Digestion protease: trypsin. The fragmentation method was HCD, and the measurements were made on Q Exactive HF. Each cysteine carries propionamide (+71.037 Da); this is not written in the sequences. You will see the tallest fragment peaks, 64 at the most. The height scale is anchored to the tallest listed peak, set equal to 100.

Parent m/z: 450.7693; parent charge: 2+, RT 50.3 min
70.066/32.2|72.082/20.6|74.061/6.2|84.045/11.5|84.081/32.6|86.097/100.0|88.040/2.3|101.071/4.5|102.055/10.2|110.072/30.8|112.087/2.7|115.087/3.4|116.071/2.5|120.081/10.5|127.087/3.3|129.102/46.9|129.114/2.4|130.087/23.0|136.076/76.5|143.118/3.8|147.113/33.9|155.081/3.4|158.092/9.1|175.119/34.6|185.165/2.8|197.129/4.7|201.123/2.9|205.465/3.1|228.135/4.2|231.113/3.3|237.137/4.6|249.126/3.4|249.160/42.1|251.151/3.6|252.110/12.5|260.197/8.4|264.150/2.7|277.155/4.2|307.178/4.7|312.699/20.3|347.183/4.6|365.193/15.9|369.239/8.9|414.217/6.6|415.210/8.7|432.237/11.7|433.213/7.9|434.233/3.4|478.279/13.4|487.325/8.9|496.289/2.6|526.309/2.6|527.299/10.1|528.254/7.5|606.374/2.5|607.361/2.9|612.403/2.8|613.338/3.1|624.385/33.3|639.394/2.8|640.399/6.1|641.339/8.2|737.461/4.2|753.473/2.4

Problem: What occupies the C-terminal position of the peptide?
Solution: K, lysine.

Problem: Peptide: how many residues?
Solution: The peptide is 7 residues long.

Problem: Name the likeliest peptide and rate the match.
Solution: YIHNLLK
Reliability: very high, 99%

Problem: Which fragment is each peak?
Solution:
86.097  Imm-L/I
136.076  Imm-Y
129.102  y1-H2O
249.160  a2
147.113  y1
624.385  y5
84.081  Imm-K-NH3
110.072  Imm-H
130.087  y1-NH3
312.699  y5++
365.193  internal-IHN
478.279  internal-IHNL
252.110  internal-HN
487.325  y4
369.239  y6++
260.197  y2
641.339  b5
528.254  b4
414.217  b3
228.135  internal-NL
737.461  y6
277.155  b2
251.151  internal-IH
607.361  y5-NH3

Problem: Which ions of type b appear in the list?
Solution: b2, b3, b4 and b5.